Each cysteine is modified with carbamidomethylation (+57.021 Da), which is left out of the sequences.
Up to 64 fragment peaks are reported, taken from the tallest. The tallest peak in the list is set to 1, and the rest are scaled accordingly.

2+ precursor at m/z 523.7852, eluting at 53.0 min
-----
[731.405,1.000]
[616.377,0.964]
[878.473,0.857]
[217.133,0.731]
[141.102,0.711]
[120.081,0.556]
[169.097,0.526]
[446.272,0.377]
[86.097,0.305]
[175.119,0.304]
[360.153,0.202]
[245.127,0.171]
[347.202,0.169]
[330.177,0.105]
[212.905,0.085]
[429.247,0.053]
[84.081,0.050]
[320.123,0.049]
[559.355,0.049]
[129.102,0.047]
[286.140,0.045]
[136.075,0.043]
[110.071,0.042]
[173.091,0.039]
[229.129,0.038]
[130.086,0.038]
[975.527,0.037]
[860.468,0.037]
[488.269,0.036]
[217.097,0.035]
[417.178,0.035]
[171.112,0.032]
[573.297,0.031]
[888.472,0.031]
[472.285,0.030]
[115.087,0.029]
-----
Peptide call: APFDGIVTAR
Confidence in the match: near certain
Modified residues: none
Precursor mass error: +0.2 ppm
Intensity explained: 94%
Peak labels: 731.405 (y7+); 616.377 (y6+); 878.473 (y8+); 217.133 (internal-PF-CO); 141.102 (a2+); 120.081 (Imm-F); 169.097 (b2+); 446.272 (y4+); 86.097 (Imm-L/I); 175.119 (y1+); 360.153 (internal-PFD); 245.127 (internal-PF); 347.202 (y3+); 330.177 (y3-NH3+); 429.247 (y4-NH3+); 320.123 (internal-FDG); 559.355 (y5+); 286.140 (internal-DGI); 173.091 (internal-TA); 229.129 (y2-NH3+); 975.527 (y9+); 860.468 (y8-H2O+); 488.269 (y9++); 417.178 (internal-PFDG); 171.112 (internal-GI)

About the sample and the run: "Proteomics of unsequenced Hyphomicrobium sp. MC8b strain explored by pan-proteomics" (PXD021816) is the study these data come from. Derived from Hyphomicrobium sp. MC8b. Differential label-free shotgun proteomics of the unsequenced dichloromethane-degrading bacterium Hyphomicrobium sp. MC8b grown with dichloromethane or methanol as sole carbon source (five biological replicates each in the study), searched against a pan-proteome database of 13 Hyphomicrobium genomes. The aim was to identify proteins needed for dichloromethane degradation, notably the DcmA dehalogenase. Sample details: strain: MC8b; material: cells; medium: mineral minimal medium; time: exponential phase; genome: PRJEB40967. Digestion enzyme: trypsin. Instrument of acquisition: Q Exactive HF.